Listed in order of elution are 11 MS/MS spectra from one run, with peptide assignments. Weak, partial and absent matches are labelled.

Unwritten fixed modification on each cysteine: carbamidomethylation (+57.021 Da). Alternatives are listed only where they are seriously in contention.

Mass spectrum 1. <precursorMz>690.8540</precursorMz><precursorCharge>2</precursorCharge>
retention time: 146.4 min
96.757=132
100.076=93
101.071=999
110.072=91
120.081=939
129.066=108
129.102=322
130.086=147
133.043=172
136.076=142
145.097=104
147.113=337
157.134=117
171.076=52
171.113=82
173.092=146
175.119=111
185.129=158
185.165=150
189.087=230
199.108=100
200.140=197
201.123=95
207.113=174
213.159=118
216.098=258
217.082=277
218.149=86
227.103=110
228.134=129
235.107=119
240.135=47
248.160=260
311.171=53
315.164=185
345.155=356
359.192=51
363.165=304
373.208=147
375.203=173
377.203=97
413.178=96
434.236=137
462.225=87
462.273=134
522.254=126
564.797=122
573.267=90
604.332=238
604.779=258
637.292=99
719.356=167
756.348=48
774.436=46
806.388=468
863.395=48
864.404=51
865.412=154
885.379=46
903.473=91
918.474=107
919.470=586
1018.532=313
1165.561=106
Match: FSQVLSN(+0.98)NLETK (strong) / FSQVLSNN(+0.98)LETK (very weak)
PTMs: deamidation on N7 | Precursor error: +0.1 ppm
Marked peaks, taking the likeliest candidate: 101.071 -> Q immonium | 120.081 -> F immonium | 919.470 -> y8 | 806.388 -> y7 | 345.155 -> b3-H2O | 147.113 -> y1 | 129.102 -> y1-H2O | 1018.532 -> y9 | 363.165 -> b3 | 248.160 -> y2 | 216.098 -> int(SQ) | 604.332 -> y5 | 200.140 -> int(QV-CO) | 315.164 -> int(SQV) | 207.113 -> a2 | 719.356 -> y6 | 185.165 -> int(VL-CO) | 130.086 -> y1-NH3 | 228.134 -> int(QV) | 564.797 -> y10-H2O 2+ | 235.107 -> b2 | 213.159 -> int(VL) | 377.203 -> y3 | 201.123 -> int(LS) | 359.192 -> y3-H2O

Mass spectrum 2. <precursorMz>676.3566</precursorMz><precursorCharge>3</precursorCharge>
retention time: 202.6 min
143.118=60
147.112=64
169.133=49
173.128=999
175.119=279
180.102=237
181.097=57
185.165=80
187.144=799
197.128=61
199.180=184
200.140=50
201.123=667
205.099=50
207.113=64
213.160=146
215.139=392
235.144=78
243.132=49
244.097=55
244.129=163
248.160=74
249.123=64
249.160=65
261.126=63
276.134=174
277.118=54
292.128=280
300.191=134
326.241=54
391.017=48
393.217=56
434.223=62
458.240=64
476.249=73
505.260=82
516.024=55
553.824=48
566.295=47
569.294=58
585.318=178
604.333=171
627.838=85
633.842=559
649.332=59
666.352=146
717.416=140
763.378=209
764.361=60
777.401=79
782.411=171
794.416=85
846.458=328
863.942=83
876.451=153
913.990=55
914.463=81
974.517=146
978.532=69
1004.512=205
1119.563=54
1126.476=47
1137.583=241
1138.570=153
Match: SLVYLDNDKAIQGYGTIR at M+1 (very strong)
PTMs: none
Marked peaks: 173.128 -> a2 | 201.123 -> b2 | 175.119 -> y1 | 782.411 -> y14 2+ | 666.352 -> y6 | 300.191 -> b3 | 794.416 -> y7 | 863.942 -> y15 2+ | 777.401 -> y7-NH3 | 978.532 -> y9 | 649.332 -> y6-NH3 | 1119.563 -> b10 | 553.824 -> y10 2+

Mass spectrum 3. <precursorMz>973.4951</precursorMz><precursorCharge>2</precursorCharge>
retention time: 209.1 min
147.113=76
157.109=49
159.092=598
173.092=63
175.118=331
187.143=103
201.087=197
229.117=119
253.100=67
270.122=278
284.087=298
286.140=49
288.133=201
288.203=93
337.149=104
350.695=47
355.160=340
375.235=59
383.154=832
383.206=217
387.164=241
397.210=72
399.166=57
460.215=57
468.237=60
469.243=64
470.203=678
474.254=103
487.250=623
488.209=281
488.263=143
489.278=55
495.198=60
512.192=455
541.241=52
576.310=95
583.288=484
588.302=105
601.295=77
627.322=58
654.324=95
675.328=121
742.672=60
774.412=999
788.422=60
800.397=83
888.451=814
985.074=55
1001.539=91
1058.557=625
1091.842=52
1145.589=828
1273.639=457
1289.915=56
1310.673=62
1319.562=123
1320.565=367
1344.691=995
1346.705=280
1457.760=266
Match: AEWTIAQSGINPTSNSIR at M+1 (very strong)
PTMs: none
Marked peaks: 774.412 -> y7 | 1344.691 -> y13 | 1145.589 -> y11 | 888.451 -> y8 | 470.203 -> b4-H2O | 1058.557 -> y10 | 159.092 -> W immonium | 583.288 -> b5-H2O | 1273.639 -> y12 | 175.118 -> y1 | 488.209 -> b4 | 270.122 -> int(WT-H2O) | 1457.760 -> y14 | 387.164 -> b3 | 288.133 -> int(WT) | 201.087 -> b2 | 576.310 -> y5 | 654.324 -> b6-H2O | 288.203 -> y2 | 1001.539 -> y9 | 800.397 -> b7 | 601.295 -> b5 | 173.092 -> a2 | 375.235 -> y3 | 460.215 -> a4 | 489.278 -> y4 | 286.140 -> int(PTS) | 157.109 -> y1-H2O

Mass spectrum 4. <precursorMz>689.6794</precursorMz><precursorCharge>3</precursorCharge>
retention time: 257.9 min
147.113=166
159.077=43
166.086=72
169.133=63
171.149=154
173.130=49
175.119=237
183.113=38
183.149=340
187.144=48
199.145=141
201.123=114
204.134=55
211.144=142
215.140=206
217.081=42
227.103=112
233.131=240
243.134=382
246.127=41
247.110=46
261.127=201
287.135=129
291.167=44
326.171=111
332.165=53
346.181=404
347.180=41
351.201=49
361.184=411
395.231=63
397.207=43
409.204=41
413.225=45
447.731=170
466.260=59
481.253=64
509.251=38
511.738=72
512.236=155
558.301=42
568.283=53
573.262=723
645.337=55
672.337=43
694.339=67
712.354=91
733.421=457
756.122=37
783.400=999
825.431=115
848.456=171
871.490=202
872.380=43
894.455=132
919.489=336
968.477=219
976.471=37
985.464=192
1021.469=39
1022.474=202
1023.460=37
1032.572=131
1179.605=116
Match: IPEVADSLCIGQPIPDGER at M+1 (very strong)
PTMs: only the fixed ones
Marked peaks: 783.400 -> y7 | 573.262 -> y5 | 361.184 -> y3 | 183.149 -> a2 | 175.119 -> y1 | 968.477 -> y9 | 985.464 -> b9 | 512.236 -> int(PEVAD) | 211.144 -> b2 | 287.135 -> y5 2+ | 825.431 -> b8 | 326.171 -> int(PEV) | 712.354 -> b7 | 694.339 -> b7-H2O | 397.207 -> int(PEVA)

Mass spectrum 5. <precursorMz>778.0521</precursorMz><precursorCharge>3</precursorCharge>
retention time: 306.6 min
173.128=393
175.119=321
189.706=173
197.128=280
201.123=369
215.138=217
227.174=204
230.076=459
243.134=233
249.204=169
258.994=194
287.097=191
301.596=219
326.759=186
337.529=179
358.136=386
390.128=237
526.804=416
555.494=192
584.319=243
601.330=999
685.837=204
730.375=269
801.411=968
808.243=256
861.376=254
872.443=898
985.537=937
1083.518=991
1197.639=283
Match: TVDPYADVAEADVIAAEPESIR at M+1 (strong)
PTMs: none
Marked peaks: 601.330 -> y5 | 801.411 -> y7 | 985.537 -> y9 | 872.443 -> y8 | 173.128 -> a2 | 201.123 -> b2 | 175.119 -> y1 | 730.375 -> y6

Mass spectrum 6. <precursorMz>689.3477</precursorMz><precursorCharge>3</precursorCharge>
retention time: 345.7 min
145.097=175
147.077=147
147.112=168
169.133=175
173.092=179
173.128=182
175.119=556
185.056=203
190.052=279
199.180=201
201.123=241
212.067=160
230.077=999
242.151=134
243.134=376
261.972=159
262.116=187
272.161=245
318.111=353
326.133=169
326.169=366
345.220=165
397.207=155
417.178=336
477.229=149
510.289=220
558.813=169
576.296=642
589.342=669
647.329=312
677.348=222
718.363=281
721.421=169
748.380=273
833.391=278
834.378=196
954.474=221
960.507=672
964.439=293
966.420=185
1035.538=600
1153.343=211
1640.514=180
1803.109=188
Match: TAVLTSEDIAVMDAAACGIR at M+2 (strong)
PTMs: only the fixed ones
Marked peaks: 576.296 -> y5 | 175.119 -> y1 | 318.111 -> int(MDA) | 417.178 -> int(AVMD) | 647.329 -> y6 | 964.439 -> y9 | 718.363 -> y7 | 833.391 -> y8 | 272.161 -> b3 | 173.092 -> b2 | 145.097 -> a2 | 345.220 -> y3

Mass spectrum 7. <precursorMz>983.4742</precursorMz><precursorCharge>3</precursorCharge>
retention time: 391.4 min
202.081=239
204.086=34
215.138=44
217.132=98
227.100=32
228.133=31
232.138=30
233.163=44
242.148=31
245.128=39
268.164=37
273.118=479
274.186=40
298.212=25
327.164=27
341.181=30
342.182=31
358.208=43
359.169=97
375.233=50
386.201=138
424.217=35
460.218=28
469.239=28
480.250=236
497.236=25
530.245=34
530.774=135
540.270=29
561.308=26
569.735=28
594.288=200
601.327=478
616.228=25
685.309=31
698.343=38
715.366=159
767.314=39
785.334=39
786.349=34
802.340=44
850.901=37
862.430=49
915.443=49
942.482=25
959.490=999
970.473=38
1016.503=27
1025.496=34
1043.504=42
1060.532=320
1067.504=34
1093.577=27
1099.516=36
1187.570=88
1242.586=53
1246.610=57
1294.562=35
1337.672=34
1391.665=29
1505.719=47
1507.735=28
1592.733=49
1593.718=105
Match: SNAITADELQQALSN(+0.98)GSWTPFNPETVR at M+1 (strong)
PTMs: deamidation on N15
Marked peaks: 959.490 -> y8 | 273.118 -> b3 | 601.327 -> y5 | 1060.532 -> y9 | 202.081 -> b2 | 480.250 -> y8 2+ | 715.366 -> y6 | 386.201 -> b4 | 530.774 -> y9 2+ | 359.169 -> int(PFN) | 1246.610 -> y10 | 1242.586 -> b12 | 375.233 -> y3 | 862.430 -> y7 | 915.443 -> b9 | 1592.733 -> y14 | 1505.719 -> y13 | 802.340 -> b8 | 215.138 -> int(IT) | 358.208 -> y3-NH3 | 1043.504 -> b10 | 274.186 -> y2 | 245.128 -> a3 | 785.334 -> b8-NH3 | 698.343 -> y6-NH3 | 1337.672 -> b13-H2O | 1025.496 -> b10-H2O | 227.100 -> int(PE) | 242.148 -> int(LQ) | 540.270 -> b6-H2O | 469.239 -> b5-H2O | 460.218 -> int(TPFN)

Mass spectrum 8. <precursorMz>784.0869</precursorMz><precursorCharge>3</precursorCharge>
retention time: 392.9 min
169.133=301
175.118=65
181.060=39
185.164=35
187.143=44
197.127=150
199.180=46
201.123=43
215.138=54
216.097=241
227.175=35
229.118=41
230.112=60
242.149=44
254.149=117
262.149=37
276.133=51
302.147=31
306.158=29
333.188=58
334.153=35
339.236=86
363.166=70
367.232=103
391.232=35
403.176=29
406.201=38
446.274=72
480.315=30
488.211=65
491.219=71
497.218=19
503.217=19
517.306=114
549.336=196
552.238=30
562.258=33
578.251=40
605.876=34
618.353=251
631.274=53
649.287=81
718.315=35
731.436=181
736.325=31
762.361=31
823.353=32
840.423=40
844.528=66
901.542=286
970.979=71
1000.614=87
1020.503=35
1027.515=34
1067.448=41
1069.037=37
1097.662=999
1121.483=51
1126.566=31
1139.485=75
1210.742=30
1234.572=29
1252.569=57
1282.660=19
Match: SQFQSASSSTQIPVGLITAIASR at M+1 (very strong)
PTMs: none
Marked peaks: 1097.662 -> y11 | 169.133 -> int(PV-CO) | 901.542 -> y9 | 618.353 -> y6 | 216.097 -> b2 | 549.336 -> y11 2+ | 731.436 -> y7 | 197.127 -> int(PV) | 254.149 -> int(PVG) | 517.306 -> y5 | 367.232 -> int(IPVG) | 1000.614 -> y10 | 649.287 -> b6 | 1139.485 -> b11 | 446.274 -> y4 | 491.219 -> b4 | 363.166 -> b3 | 844.528 -> y8 | 175.118 -> y1 | 230.112 -> int(TQ) | 333.188 -> y3 | 1252.569 -> b12 | 215.138 -> int(IT) | 631.274 -> b6-H2O | 276.133 -> int(QF) | 1121.483 -> b11-H2O | 199.180 -> int(LI-CO) | 242.149 -> int(QI) | 187.143 -> int(IT-CO) | 578.251 -> b5 | 262.149 -> y2 | 227.175 -> int(LI) | 718.315 -> b7-H2O | 605.876 -> y12 2+ | 823.353 -> b8 | 736.325 -> b7 | 1210.742 -> y12 | 480.315 -> int(PVGLI) | 1234.572 -> b12-H2O

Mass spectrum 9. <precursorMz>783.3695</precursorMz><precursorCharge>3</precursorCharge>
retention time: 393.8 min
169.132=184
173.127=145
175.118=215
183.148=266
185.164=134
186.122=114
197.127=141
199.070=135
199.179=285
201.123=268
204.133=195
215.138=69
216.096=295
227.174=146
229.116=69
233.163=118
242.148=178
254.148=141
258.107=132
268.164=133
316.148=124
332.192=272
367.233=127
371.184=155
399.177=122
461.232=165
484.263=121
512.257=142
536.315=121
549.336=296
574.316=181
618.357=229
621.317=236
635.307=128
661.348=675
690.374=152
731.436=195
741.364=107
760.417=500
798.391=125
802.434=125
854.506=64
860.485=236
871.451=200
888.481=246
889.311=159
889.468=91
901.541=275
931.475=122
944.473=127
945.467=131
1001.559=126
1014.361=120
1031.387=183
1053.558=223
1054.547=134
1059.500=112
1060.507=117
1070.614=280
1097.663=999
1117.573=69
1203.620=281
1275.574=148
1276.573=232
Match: SNDNDDIDAALSDLQVSLEGAGK at M+1 (very strong)
PTMs: none
Marked peaks: 661.348 -> y7 | 760.417 -> y8 | 1203.620 -> y12 | 332.192 -> y4 | 888.481 -> y9 | 871.451 -> y9-NH3 | 204.133 -> y2 | 1031.387 -> b10 | 574.316 -> y6 | 461.232 -> y5 | 889.311 -> b8 | 258.107 -> int(DAA) | 1001.559 -> y10 | 316.148 -> int(LSD) | 1014.361 -> b10-NH3 | 186.122 -> y2-H2O

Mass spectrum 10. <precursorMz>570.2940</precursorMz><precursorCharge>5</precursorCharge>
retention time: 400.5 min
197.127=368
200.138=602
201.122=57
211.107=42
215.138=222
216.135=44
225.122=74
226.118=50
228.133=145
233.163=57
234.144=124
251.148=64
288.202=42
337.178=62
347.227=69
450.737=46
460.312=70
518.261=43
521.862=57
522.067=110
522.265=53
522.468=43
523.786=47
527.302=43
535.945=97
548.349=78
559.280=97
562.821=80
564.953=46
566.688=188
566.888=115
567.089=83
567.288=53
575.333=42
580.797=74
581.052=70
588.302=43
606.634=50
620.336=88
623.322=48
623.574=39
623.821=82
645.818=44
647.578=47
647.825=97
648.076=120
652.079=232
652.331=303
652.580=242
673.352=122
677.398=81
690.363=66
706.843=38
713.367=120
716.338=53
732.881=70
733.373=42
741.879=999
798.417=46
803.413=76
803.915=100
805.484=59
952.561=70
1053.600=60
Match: ELN(+0.98)GIHLHVQATDKDELDKDDILSK (moderate)
Marked peaks: 215.138 -> a2 | 566.688 -> precursor-H2O 5+ | 234.144 -> y2 | 566.888 -> precursor-NH3 5+ | 522.067 -> y23 5+ isotope | 567.089 -> precursor-NH3 5+ isotope | 225.122 -> b2-H2O | 460.312 -> y4 | 347.227 -> y3 | 690.363 -> y6 | 337.178 -> y6-NH3 2+ | 521.862 -> y23 5+ | 567.288 -> precursor-NH3 5+ 2nd isotope | 522.265 -> y23 5+ 2nd isotope | 523.786 -> y9 2+ | 216.135 -> y2-H2O | 645.818 -> y11 2+ | 522.468 -> y23 5+ 3rd isotope | 588.302 -> y10 2+ | 575.333 -> y5 | 706.843 -> b13-NH3 2+

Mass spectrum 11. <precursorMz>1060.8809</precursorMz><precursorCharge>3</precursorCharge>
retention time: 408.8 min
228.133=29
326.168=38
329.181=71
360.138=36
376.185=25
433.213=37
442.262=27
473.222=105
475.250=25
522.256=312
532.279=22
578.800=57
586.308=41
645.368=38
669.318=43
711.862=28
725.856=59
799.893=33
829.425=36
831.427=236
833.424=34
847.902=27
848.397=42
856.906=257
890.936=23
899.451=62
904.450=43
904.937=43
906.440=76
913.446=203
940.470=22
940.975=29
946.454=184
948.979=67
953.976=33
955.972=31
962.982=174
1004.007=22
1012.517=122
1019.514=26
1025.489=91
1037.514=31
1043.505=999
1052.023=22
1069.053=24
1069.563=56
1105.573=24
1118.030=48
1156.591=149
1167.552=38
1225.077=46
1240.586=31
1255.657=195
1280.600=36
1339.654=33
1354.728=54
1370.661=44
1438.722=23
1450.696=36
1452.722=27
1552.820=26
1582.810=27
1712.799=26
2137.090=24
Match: ITEELKDAHEGNIFDLVVLPN(+0.98)GEIVSGGGR at M+1 (strong)
PTMs: deamidation on N21
Marked peaks: 1043.505 -> y11 | 522.256 -> y11 2+ | 856.906 -> b15 2+ | 831.427 -> y9 | 913.446 -> b16 2+ | 1255.657 -> y13 | 946.454 -> y10 | 962.982 -> b17 2+ | 1156.591 -> y12 | 1012.517 -> b18 2+ | 473.222 -> b4 | 1025.489 -> y11-H2O | 725.856 -> b13 2+ | 578.800 -> y12 2+ | 1069.563 -> b19 2+ isotope | 1354.728 -> y14 | 904.450 -> b16-H2O 2+ | 669.318 -> b12 2+ | 904.937 -> b16-NH3 2+ | 848.397 -> b15-NH3 2+ | 586.308 -> b5 | 645.368 -> y7 | 326.168 -> b3-H2O | 433.213 -> y5 | 829.425 -> b7 | 360.138 -> int(TEE) | 1450.696 -> b13 | 953.976 -> b17-H2O 2+ | 1037.514 -> b9 | 228.133 -> int(NI) | 847.902 -> b15-H2O 2+ | 1712.799 -> b15 | 1019.514 -> b9-H2O | 475.250 -> int(FDLV) | 376.185 -> int(IFD) | 2137.090 -> b19 | 1069.053 -> b19 2+ | 1004.007 -> b18-NH3 2+ | 532.279 -> y6

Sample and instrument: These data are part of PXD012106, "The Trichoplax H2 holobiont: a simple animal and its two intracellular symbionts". The sample was taken from Trichoplax sp. H2. Recorded for this sample: material: whole animals. Digest: trypsin. Data were collected with HCD fragmentation on Q Exactive.